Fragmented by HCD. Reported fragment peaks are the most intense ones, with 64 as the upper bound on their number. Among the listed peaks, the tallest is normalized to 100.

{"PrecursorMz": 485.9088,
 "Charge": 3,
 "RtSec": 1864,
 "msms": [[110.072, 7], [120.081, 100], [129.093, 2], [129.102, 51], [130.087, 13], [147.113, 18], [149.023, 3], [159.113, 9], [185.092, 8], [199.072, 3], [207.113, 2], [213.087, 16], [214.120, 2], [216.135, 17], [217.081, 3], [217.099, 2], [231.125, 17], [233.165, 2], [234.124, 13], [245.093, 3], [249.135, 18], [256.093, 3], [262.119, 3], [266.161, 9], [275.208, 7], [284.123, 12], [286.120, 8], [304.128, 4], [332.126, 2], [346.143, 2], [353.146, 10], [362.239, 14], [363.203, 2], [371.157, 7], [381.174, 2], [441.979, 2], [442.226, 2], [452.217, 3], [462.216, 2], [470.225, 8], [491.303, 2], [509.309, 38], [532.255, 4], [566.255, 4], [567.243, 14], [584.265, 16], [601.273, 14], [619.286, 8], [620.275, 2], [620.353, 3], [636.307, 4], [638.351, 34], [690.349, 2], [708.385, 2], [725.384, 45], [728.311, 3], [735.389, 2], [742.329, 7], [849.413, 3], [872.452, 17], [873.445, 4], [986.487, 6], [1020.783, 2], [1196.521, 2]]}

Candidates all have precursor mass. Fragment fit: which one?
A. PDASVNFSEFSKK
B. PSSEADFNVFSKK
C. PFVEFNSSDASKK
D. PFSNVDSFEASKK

Best fit: A
Matching the b and y ions to the spectrum gives 13 for A, 6 for B, 3 for C and 3 for D.

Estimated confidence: high
Matched peaks: Imm-F (120.081), y1-18 (129.102), y1-17 (130.087), y1 (147.113), a2 (185.092), int. SE-18 (199.072), b2 (213.087), int. VN (214.120), int. SK (216.135), int. SE (217.081), int. NF-28 (234.124), int. NF (262.119), y2 (275.208), b3 (284.123), b4-18 (353.146), y3 (362.239), int. FSK (363.203), b4 (371.157), b5-18 (452.217), b5 (470.225), y4-18 (491.303), y4 (509.309), b6-18 (566.255), b6-17 (567.243), b6 (584.265), y5 (638.351), y6 (725.384), y7 (872.452), y8 (986.487)